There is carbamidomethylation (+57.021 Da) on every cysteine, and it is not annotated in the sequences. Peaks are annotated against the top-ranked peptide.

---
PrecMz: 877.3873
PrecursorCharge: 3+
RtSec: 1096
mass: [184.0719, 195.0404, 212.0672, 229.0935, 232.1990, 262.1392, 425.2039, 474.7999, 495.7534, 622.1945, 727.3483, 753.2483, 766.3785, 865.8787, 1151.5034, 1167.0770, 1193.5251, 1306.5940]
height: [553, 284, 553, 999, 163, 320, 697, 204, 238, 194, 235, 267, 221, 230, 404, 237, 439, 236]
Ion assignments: 262.1392 y2, 425.2039 y3, 766.3785 y6, 865.8787 y14^2, 229.0935 b2, 1193.5251 y10-NH3, 212.0672 b2-NH3
Candidate: NNTNDNNIYDKNNTNDNNIYDK
Match confidence: toss-up

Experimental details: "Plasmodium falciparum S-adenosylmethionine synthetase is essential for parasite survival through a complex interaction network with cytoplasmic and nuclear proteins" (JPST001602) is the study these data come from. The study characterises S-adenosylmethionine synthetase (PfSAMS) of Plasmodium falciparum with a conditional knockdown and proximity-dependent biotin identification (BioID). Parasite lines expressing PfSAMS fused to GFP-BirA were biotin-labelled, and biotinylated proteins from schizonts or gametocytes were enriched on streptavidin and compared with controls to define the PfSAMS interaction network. Conditions of this sample: organism: Plasmodium falciparum; strain: NF54; extract: streptavidin pull-down of biotinylated proteins; method: nanoLC-MS/MS Orbitrap Exploris 480 DDA positive mode. The digest was prepared with trypsin. MS2 fragmentation method: HCD.